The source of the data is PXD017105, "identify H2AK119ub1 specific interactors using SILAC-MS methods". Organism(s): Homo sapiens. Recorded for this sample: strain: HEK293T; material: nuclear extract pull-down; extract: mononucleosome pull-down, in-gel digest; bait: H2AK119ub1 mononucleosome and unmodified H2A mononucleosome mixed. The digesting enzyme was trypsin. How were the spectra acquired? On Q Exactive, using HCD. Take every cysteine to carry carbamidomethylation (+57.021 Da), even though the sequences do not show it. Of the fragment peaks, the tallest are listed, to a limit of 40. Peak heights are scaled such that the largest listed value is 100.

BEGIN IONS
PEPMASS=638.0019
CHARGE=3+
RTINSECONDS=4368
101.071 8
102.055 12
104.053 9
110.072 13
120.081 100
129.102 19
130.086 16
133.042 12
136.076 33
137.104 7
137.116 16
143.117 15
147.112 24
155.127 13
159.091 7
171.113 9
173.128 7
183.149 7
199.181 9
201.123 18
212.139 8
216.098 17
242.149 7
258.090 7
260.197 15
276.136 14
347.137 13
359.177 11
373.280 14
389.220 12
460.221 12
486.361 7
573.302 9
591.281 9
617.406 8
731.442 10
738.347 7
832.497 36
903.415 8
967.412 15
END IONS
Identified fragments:
mz,ion
147.11,y1 +K
260.20,y2 +L
373.28,y3 +L
486.36,y4 +L
617.41,y5 +M
731.44,y6 +N
832.50,y7 +T
276.14,b2 +M(+15.99)K
389.22,b3 +L
591.28,b5 +SD
738.35,b6 +F
967.41,b8 +ND
129.10,y1-H2O
130.09,y1-NH3
212.14,b2-CH4SO
903.42,b8-CH4SO
173.13,int. LS-CO
201.12,int. LS
216.10,int. TN
347.14,int. TNM
460.22,int. ITNM
104.05,immonium M
120.08,immonium F
Putative peptide: M(+15.99)KLSDFNDITNMLLLK [99%]
Mods: oxidation on M1
Elemental formula: C84H142N20O26S2
Mass error: -0.4 ppm
Bonds covered: 12 of 15
From protein: DNA-dependent protein kinase catalytic subunit (PRKDC, P78527)
Taxon: Homo sapiens
Measured neutral mass: 1910.984 Da
Order not fixed by the main ion series: M1-K2, S4-D5, N7-D8